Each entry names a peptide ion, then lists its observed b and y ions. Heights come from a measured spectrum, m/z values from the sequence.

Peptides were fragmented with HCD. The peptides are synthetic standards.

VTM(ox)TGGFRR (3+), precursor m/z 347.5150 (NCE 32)
(166.114 m/z, 41) = y2^2
(175.119 m/z, 999) = y1
(201.123 m/z, 106) = b2
(268.159 m/z, 47) = y4^2
(296.669 m/z, 354) = y5^2
(331.220 m/z, 49) = y2
(347.193 m/z, 627) = y6^2
(420.711 m/z, 113) = y7^2
(471.235 m/z, 196) = y8^2
(535.310 m/z, 82) = y4
(592.331 m/z, 159) = y5
(693.379 m/z, 182) = y6

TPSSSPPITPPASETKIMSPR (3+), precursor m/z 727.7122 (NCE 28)
(175.119 m/z, 32) = y1
(199.108 m/z, 92) = b2
(272.172 m/z, 246) = y2
(286.140 m/z, 35) = b3
(359.204 m/z, 25) = y3
(366.215 m/z, 9) = y6^2
(373.172 m/z, 34) = b4
(416.739 m/z, 36) = y7^2
(460.204 m/z, 171) = b5
(490.244 m/z, 33) = y4
(524.776 m/z, 16) = y9^2
(557.257 m/z, 10) = b6
(560.295 m/z, 10) = y10^2
(603.328 m/z, 81) = y5
(608.821 m/z, 56) = y11^2
(657.348 m/z, 695) = y12^2
(707.872 m/z, 111) = y13^2
(731.423 m/z, 33) = y6
(767.393 m/z, 67) = b8
(812.940 m/z, 185) = y15^2
(861.466 m/z, 999) = y16^2
(868.441 m/z, 97) = b9
(904.982 m/z, 87) = y17^2
(948.498 m/z, 62) = y18^2
(992.014 m/z, 84) = y19^2
(1048.546 m/z, 32) = y9
(1119.583 m/z, 32) = y10
(1216.635 m/z, 74) = y11
(1313.688 m/z, 132) = y12
(1414.736 m/z, 9) = y13

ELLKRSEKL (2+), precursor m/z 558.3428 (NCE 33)
(132.102 m/z, 89) = y1
(243.134 m/z, 358) = b2
(260.197 m/z, 198) = y2
(380.737 m/z, 91) = y6^2
(437.279 m/z, 327) = y7^2
(492.795 m/z, 999) = b8^2
(493.821 m/z, 318) = y8^2
(632.373 m/z, 292) = y5
(760.468 m/z, 659) = y6
(856.489 m/z, 360) = b7
(873.552 m/z, 866) = y7
(984.584 m/z, 102) = b8